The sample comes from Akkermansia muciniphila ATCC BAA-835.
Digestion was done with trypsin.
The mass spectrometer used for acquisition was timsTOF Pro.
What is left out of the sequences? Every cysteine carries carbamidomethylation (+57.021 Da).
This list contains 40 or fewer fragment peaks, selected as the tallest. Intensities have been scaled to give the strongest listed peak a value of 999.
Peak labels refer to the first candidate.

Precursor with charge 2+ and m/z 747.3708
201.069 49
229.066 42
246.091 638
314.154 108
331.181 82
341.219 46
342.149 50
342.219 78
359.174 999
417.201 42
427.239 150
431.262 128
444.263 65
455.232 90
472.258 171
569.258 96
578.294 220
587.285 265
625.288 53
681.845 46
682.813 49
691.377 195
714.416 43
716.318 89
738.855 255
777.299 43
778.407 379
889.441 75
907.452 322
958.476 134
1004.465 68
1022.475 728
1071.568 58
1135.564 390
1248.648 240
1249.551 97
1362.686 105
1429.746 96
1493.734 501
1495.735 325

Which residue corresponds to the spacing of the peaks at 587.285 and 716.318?
The spacing of 129.033 matches glutamate (E), whose residue mass is 129.043.

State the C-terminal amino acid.
It is lysine (K).

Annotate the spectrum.
229.066 -> b2-NH3, 246.091 -> b2, 331.181 -> a3, 341.219 -> internal NIL, 342.149 -> b3-NH3, 359.174 -> b3, 431.262 -> y4, 444.263 -> a4, 455.232 -> b4-NH3, 472.258 -> b4, 578.294 -> y5, 587.285 -> b5, 681.845 -> y12^2, 691.377 -> y6, 714.416 -> y7-CH4SO, 716.318 -> b6, 738.855 -> prec-NH3^2, 778.407 -> y7, 889.441 -> y8-H2O, 907.452 -> y8, 958.476 -> y9-CH4SO, 1004.465 -> y9-H2O, 1022.475 -> y9, 1071.568 -> y10-CH4SO, 1135.564 -> y10, 1248.648 -> y11, 1362.686 -> y12, 1493.734 -> prec

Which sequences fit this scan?
MNILDESLM[Oxidation]NAVK
Chance of being right: 0.99